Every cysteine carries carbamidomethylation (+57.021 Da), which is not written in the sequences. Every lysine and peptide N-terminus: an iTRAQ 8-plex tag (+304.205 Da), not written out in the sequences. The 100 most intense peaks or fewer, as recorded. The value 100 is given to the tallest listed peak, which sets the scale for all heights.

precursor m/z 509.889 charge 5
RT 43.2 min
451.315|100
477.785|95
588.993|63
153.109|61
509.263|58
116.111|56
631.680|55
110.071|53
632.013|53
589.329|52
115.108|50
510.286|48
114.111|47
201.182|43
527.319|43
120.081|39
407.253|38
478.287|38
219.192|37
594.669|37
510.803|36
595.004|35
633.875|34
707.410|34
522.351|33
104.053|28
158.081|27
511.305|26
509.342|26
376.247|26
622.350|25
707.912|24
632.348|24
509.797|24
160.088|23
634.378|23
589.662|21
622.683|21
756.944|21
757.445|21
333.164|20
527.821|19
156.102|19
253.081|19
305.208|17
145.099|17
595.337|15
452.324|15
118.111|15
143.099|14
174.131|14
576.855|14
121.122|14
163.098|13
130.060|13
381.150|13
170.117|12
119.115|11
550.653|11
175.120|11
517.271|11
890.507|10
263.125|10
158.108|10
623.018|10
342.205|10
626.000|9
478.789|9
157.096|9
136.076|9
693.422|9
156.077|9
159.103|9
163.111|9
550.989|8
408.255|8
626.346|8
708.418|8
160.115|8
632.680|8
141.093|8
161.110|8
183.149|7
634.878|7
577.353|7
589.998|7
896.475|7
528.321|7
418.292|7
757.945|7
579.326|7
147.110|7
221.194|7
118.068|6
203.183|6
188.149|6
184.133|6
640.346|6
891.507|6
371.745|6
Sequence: APIRPDVVNFVHDQMAK
Est. probability: 99%
Mods: only the fixed ones | Formula: C100[13C]14H185N31[15N]2O30S | Monoisotopic mass: 2544.4096 Da | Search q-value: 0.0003 | Protein match: Large ribosomal subunit protein uL4 C-terminal domain-containing protein (C7M84_023806, A0A3R7SZH4) | Protein's organism: Penaeus vannamei
Fragment assignments: imm. M 104.053 | imm. H 110.071 | reporter ion 114.111 | reporter ion 115.108 | reporter ion 116.111 | reporter ion 118.111 | reporter ion 119.115 | reporter ion 121.122 | b4++ 371.745 | b1 376.247 | internal HDQ 381.150 | y1 451.315 | b6++ 477.785 | b6++ iso1 478.287 | b6++ iso2 478.789 | y6++ 517.271 | y2 522.351 | b7++ 527.319 | b7++ iso1 527.821 | b7++ iso2 528.321 | b12+++ 550.653 | b12+++ iso1 550.989 | b8++ 576.855 | b8++ iso1 577.353 | internal PIRPD 579.326 | b13+++ 588.993 | b13+++ iso1 589.329 | b13+++ iso2 589.662 | b13+++ iso3 589.998 | b14+++ 631.680 | b14+++ iso1 632.013 | b14+++ iso2 632.348 | b14+++ iso3 632.680 | b9++ 633.875 | b9++ iso1 634.378 | b9++ iso2 634.878 | y8++ 640.346 | b10++ 707.410 | b10++ iso1 707.912 | b10++ iso2 708.418 | b11++ 756.944 | b11++ iso1 757.445 | b11++ iso2 757.945 | y5 896.475

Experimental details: Taxonomy: Penaeus vannamei. Conditions of this sample: material: hepatopancreas; treatment: white spot syndrome virus infection; time: 12 h post infection. The protease used was trypsin. Source instrument: Q Exactive HF.